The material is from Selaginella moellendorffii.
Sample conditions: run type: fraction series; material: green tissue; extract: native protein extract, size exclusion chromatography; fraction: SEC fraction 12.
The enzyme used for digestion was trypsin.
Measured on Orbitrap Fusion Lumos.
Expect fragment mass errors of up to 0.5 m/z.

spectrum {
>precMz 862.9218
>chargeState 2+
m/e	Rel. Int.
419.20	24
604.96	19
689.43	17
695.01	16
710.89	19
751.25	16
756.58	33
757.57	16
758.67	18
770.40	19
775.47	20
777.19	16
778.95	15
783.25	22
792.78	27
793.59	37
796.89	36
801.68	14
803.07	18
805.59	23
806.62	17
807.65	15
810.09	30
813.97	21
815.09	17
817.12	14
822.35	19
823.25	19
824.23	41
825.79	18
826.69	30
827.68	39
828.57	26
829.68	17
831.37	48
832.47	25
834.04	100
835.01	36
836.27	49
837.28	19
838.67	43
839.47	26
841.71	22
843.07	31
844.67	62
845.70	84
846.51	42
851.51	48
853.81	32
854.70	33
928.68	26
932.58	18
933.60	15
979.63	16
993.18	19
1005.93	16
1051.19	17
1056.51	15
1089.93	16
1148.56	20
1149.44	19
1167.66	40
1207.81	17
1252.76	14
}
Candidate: [Acetyl]-ATFGVTQNAPSHNPNK
Assignment confidence: 85%
Could also be: ATFGVTQNAPSHNPNK[Acetyl] (5%)
Modifications: acetylation on the N-terminus
Formula: C74H113N23O25
Precursor error: +0.7 ppm
Share of listed intensity explained: 8%
Cleavages seen: 2 of 15
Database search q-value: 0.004
Stretches of unproven order: A1-G4, V5-A9, P10-K16
Peak assignments (best match): b4 at 419.20; y7-H2O at 775.47; y7 at 793.59; parent-H2O^2+ at 853.81; b9 at 932.58